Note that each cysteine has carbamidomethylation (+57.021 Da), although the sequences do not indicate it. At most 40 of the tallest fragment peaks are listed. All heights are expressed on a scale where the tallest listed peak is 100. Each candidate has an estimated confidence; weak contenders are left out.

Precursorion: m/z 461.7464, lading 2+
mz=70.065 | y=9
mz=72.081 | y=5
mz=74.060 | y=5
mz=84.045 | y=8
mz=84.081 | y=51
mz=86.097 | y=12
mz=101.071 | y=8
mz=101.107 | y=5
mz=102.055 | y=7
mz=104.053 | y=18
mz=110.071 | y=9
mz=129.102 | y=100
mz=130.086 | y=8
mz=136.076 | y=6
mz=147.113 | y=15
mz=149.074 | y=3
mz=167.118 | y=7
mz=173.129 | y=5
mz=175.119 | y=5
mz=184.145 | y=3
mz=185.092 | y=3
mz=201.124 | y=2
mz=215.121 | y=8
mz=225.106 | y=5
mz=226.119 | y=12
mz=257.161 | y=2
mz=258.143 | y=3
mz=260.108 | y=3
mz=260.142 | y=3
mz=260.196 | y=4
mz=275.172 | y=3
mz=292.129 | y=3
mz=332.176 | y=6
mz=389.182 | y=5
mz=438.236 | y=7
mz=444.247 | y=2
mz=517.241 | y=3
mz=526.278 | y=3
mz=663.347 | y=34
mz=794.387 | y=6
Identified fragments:
147.11: y1+
275.17: y2+
438.24: y3+
663.35: y5+
332.18: y5++
794.39: y6+
260.14: b2+
129.10: y1-H2O+
130.09: y1-NH3+
257.16: y2-H2O+
258.14: y2-NH3+
389.18: y6-NH3++
101.11: a1+
517.24: int(PQYQ)
70.07: imm P
84.05: imm Q-NH3
84.08: imm K-NH3
101.07: imm Q
104.05: imm M
136.08: imm Y
Assignment: KMPQYQK
Match probability: 99%
Chemical formula: C41H67N11O11S
Calculated mass: 921.4742 Da
Precursor mass error: +4.4 ppm
Neutral mass: 921.478 Da

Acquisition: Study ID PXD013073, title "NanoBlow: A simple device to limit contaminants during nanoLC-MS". Source species: Mus musculus. Recorded for this sample: material: brain tryptic digest; dose: 500 ng peptide injected. The protein sample was treated with trypsin for digestion. Setup: Q Exactive, HCD.